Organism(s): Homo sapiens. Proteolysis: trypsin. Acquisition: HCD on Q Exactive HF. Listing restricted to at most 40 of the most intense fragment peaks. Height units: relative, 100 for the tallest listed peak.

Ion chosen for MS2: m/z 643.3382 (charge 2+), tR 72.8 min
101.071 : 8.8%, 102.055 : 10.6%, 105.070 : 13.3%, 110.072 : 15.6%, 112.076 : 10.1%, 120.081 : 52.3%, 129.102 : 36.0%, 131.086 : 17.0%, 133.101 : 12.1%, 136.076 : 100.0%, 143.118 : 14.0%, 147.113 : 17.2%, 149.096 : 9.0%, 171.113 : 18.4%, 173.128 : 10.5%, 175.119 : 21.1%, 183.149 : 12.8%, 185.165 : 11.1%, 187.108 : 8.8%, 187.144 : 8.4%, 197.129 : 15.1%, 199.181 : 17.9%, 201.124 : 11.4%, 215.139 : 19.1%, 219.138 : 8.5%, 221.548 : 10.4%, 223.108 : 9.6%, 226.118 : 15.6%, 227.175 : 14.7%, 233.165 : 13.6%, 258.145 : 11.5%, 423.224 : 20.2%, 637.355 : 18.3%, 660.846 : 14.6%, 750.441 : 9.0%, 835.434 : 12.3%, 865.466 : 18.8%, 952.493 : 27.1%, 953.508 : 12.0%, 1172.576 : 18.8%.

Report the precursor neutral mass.
It is 1284.662 Da, since (m/z − 1.00728) × 2 gives that value.

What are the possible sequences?
- LGYSDITIFEK (confidence 99%)

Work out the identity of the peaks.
{"immonium E": 102.055, "immonium F": 120.081, "y1-H2O+": 129.102, "immonium Y": 136.076, "a2+": 143.118, "y1+": 147.113, "b2+": 171.113, "internal-IT-CO": 187.144, "internal-IT-H2O": 197.129, "internal-IT": 215.139, "y2-H2O+": 258.145, "y3+": 423.224, "y5+": 637.355, "y6+": 750.441, "y7+": 865.466, "y8+": 952.493, "y10+": 1172.576}

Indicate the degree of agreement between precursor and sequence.
We calculate m/z 643.3374, so the error is +1.3 ppm.

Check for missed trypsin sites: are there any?
Count: 0.

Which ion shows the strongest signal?
m/z 136.076 is immonium Y: the immonium ion of tyrosine.

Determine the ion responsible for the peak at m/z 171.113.
The peak at m/z 171.113 belongs to b2+, i.e. the first 2 residues (LG), charge 1+.